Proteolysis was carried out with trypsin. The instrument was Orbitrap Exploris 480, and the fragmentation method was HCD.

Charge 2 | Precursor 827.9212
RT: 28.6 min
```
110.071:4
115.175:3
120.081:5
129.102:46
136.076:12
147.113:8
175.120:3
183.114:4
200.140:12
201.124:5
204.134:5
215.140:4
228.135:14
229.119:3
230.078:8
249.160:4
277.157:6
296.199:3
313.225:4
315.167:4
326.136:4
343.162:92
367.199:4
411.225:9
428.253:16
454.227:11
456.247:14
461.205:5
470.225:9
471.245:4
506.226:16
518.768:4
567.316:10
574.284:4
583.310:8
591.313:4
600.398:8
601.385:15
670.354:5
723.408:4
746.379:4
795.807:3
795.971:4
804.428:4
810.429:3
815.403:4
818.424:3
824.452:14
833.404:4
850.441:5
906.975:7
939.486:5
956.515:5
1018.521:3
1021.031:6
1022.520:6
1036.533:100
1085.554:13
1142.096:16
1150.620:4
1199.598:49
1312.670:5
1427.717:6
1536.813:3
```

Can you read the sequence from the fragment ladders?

Neutral precursor mass: 1653.828 Da, from m/z 827.9212 at charge 2+.

In the y series, reading runs from the C-terminus and begins at water plus a proton (19.018):
y1 147.113: +128.095 = K
y2 204.134: +57.021 = G
y3 367.199: +163.065 = Y
y4 454.227: +87.028 = S
y5 567.316: +113.089 = L/I
y 723.408: +156.092 = possibly R, or G + V
y 824.452: +101.044 = T
y 939.486: +115.034 = D
y 1036.533: +97.047 = P
y 1199.598: +163.065 = Y
y 1312.670: +113.072 = L/I
y 1427.717: +115.047 = D
Delta mass, final y ion to intact peptide (MH+): 227.12 = possibly L/I + N, or Q + V

From a start of one proton (1.007), the b ions read from the N-terminal end:
b2 228.135: +227.128 = possibly A + R, or L/I + N, or Q + V
b3 343.162: +115.027 = D
b4 456.247: +113.085 = L/I

Sequence with mass gaps: <227.128>DLYPDT<156.092>LSYGK. Read L as L or I.

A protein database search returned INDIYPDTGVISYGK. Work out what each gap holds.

227.128: IN, 227.127 by calculation
156.092: GV, 156.090 by calculation
Whole peptide: calculated 1653.825 Da, measured 1653.828.

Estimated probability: 0.99
Annotated peaks:
y1-H2O: 129.102
immonium Y: 136.076
y1: 147.113
internal-IS-H2O: 183.114
a2: 200.140
internal-IS: 201.124
y2: 204.134
b2: 228.135
internal-DI: 229.119
internal-ND: 230.078
internal-IY-CO: 249.160
internal-IY: 277.157
a3: 315.167
b3-NH3: 326.136
b3: 343.162
y3: 367.199
a4: 428.253
y4: 454.227
b4: 456.247
internal-PDTGV: 470.225
internal-NDIY: 506.226
y10^2: 518.768
y5: 567.316
internal-PDTGVI: 583.310
y7: 723.408
y8: 824.452
y9: 939.486
y10-H2O: 1018.521
y10: 1036.533
y11: 1199.598
y12: 1312.670
y13: 1427.717